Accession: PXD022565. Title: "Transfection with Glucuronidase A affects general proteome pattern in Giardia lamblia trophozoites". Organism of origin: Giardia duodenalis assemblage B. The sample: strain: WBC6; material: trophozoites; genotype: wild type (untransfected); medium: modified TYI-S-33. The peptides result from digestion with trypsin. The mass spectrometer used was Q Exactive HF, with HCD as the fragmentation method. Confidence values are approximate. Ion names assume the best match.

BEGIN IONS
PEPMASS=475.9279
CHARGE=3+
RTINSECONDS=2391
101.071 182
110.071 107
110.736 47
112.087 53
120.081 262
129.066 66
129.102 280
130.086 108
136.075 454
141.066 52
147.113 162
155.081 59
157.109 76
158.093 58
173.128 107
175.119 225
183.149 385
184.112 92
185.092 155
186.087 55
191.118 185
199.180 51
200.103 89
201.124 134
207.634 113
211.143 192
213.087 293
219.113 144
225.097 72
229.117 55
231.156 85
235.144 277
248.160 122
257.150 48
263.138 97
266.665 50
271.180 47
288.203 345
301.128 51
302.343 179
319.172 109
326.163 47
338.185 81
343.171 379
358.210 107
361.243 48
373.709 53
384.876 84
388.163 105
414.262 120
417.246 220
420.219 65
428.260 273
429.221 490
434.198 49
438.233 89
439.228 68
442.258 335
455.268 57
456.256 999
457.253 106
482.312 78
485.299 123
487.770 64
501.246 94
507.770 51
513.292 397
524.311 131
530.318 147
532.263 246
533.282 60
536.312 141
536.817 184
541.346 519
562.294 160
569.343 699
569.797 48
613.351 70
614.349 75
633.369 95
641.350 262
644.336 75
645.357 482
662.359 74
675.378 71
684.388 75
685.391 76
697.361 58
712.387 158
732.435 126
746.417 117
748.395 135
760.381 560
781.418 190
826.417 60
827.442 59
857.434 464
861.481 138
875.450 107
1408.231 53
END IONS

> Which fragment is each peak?
175.119 = y1 | 288.203 = y2 | 417.246 = y3 | 645.357 = y5 | 760.381 = y6 | 857.434 = y7 | 429.221 = y7++ | 343.171 = b3 | 456.256 = b4 | 569.343 = b5 | 781.418 = b7 | 157.109 = y1-H2O | 158.093 = y1-NH3 | 271.180 = y2-NH3 | 420.219 = y7-H2O++ | 439.228 = b4-NH3 | 428.260 = a4 | 541.346 = a5 | 112.087 = Imm-R-NH3

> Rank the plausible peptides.
RGELLPDLDEIR 99%
Probably mixed in: VKDFATVYVEAIKDSGR (4+, m/z 475.25): 319.172 = y3 | 434.198 = y4 | 562.294 = y5 | 675.378 = y6 | 746.417 = y7